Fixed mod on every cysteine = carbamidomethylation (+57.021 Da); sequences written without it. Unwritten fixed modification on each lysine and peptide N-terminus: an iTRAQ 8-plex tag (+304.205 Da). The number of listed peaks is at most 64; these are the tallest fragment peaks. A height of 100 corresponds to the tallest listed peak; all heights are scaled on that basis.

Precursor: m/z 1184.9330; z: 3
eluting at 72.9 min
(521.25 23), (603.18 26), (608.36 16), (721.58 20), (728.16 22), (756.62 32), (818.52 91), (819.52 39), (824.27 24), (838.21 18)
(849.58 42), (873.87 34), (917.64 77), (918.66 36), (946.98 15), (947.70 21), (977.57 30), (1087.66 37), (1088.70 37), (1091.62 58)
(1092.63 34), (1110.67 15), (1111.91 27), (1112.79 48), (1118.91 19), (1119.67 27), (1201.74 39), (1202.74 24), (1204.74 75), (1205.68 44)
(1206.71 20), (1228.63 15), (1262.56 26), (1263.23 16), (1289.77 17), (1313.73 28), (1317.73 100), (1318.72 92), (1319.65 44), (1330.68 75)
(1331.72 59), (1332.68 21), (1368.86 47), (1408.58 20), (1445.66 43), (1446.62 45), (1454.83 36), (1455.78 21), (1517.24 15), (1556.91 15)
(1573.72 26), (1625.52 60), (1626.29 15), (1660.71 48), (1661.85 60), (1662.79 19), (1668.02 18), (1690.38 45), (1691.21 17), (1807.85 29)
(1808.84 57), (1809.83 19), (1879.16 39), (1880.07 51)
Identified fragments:
- y7+, 818.52
- y8+ +V, 917.64
- y10+ +GI, 1087.66
- y11+ +N, 1201.74
- y12+ +E, 1330.68
- y13+ +D, 1445.66
- y14+ +Q, 1573.72
- y15+ +S, 1660.71
- y16+ +F, 1807.85
- y17+ +A, 1879.16
- y20++ +HGY, 1118.91
- y27++, 1517.24
- b2+ +SE, 521.25
- b3+ +S, 608.36
- b4+ +L, 721.58
- b5+ +Q, 849.58
- b6+ +Q, 977.57
- b7+ +N, 1091.62
- b8+ +L, 1204.74
- b9+ +L, 1317.73
- b10+ +H, 1454.83
- b10++, 728.16
- b11++ +G, 756.62
- b12++ +Y, 838.21
- b13++ +A, 873.87
- b14++ +F, 946.98
- b17++ +SQD, 1111.91
- b20++ +ENG, 1262.56
- y12-NH3+, 1313.73
- y14-NH3+, 1556.91
- a9+, 1289.77
- y5+ or b8++, 603.18
- y7+ 13C, 819.52
- y8+ 13C, 918.66
- b7+ 13C, 1092.63
- y11+ 13C, 1202.74
- b8+ 13C, 1205.68
- y12+ 13C, 1331.72
- y13+ 13C, 1446.62
- b10+ 13C, 1455.78
- y15+ 13C, 1661.85
- y17+ 13C, 1880.07
Best hit: SESLQQNLLHGYAFSQDENGIVSQSEVIR
Confidence in the match: 0.99
Calculated monoisotopic mass: 3551.7799 Da
Backbone bonds with an ion: 21 of 28
Measured neutral mass: 3551.777 Da
Order taken from the database: S1-E2, S23-R29

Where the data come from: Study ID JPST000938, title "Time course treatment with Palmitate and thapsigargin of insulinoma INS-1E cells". Species sampled: Rattus rattus. Experimental condition: material: INS-1E insulinoma cells; strain: INS-1E. Protease for the digest: trypsin. These are CID spectra acquired on LTQ Orbitrap Velos. Fragment m/z values are accurate only to about 0.5.